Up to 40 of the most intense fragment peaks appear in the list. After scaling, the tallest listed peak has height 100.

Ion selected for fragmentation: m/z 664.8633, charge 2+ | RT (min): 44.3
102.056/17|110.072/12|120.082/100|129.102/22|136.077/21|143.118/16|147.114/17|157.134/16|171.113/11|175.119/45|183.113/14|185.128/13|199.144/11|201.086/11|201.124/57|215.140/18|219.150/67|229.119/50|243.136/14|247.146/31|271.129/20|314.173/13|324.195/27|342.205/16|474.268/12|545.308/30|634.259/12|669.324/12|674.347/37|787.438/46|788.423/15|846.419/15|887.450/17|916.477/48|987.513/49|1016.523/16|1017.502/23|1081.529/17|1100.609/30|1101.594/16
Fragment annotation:
a_1 102.06
LA-CO internal 157.13
y_1 175.12
LA internal 185.13
AE internal 201.09
a_2 201.12
EL-CO internal 215.14
b_2 229.12
EL internal 243.14
LAE internal 314.17
b_3-H2O 324.20
b_3 342.21
y_3 474.27
y_4 545.31
y_5 674.35
y_6 787.44
y_7 916.48
y_8 987.51
y_9 1100.61
Candidate: EVLAELEALE(cam)R
Conf.: 75%
Also possible: none close
Neutral mass: 1327.712 Da

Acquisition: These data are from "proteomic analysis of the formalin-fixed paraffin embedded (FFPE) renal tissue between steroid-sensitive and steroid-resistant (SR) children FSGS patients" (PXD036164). The sample material stems from Homo sapiens. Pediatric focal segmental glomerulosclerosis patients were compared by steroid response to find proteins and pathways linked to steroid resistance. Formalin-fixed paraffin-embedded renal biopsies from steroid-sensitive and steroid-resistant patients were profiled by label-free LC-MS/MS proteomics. The sample: material: kidney biopsy, formalin-fixed paraffin-embedded; clinical group: focal segmental glomerulosclerosis (children). For digestion, trypsin was used. MS2 spectra: HCD, acquired on Q Exactive HF.